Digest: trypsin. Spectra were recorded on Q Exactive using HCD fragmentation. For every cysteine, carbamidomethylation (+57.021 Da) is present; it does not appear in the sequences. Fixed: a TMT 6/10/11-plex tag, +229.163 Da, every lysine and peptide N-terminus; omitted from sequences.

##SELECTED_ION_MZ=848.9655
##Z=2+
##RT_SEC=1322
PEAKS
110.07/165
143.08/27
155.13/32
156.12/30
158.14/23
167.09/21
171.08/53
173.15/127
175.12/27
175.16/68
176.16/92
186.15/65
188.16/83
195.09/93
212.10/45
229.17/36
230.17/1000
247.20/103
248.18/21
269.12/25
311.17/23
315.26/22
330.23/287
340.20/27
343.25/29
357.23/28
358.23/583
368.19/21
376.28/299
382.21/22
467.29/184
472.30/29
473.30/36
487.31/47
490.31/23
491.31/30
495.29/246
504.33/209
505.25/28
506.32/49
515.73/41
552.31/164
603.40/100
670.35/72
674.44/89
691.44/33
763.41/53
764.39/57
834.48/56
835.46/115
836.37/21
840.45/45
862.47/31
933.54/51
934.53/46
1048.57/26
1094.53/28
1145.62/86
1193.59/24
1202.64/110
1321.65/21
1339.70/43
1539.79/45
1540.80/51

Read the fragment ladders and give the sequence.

Neutral mass 1695.916 Da (precursor m/z 848.9655, 2+).

With water plus a proton (19.018) as the starting point, the y ladder from the C-terminus reads:
y1 376.28: +357.26 = K(+229.16)
y2 504.33: +128.05 = Q
y3 603.40: +99.07 = V
y4 674.44: +71.04 = A
y5 834.48: +160.04 = C(+57.02)
y6 933.54: +99.06 = V
y7 1048.57: +115.03 = a gap consistent with D
y8 1145.62: +97.05 = P
y9 1202.64: +57.02 = G
y10 1339.70: +137.06 = H
From the end of the y ladder to the whole peptide (MH+): 357.22 = Q with the terminal +229.16

b ions, from the N-terminus, starting at a proton (1.007):
b1 358.23: +357.22 = Q with the terminal +229.16
b2 495.29: +137.06 = H
b3 552.31: +57.02 = G
b5 764.39: +212.08 = a gap that could be D + P
b 1094.53: +330.14 = a gap, left open
b 1193.59: +99.06 = V
b 1321.65: +128.06 = Q
From the last b ion to the whole peptide (MH+, less water): 357.26 = K(+229.16)

So far the sequence reads QHGP<gap 115.03>VCAVQK, with masses in place of the unread parts.

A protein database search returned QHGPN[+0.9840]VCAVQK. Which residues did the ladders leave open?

The gap of 115.03 is N[+0.9840], calculated 115.027.
Its calculated mass is 1695.913 Da, and the precursor gives 1695.916.

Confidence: probable
Interpreted peaks: 110.07: immonium H; 167.09: internal HG-CO; 195.09: internal HG; 230.17: tag ion; 330.23: a1; 358.23: b1; 376.28: y1; 467.29: a2; 487.31: y2-NH3; 495.29: b2; 504.33: y2; 552.31: b3; 603.40: y3; 670.35: y10 2+; 674.44: y4; 764.39: b5; 834.48: y5; 840.45: precursor-NH3 2+; 933.54: y6; 1048.57: y7; 1094.53: b8; 1145.62: y8; 1193.59: b9; 1202.64: y9; 1321.65: b10; 1339.70: y10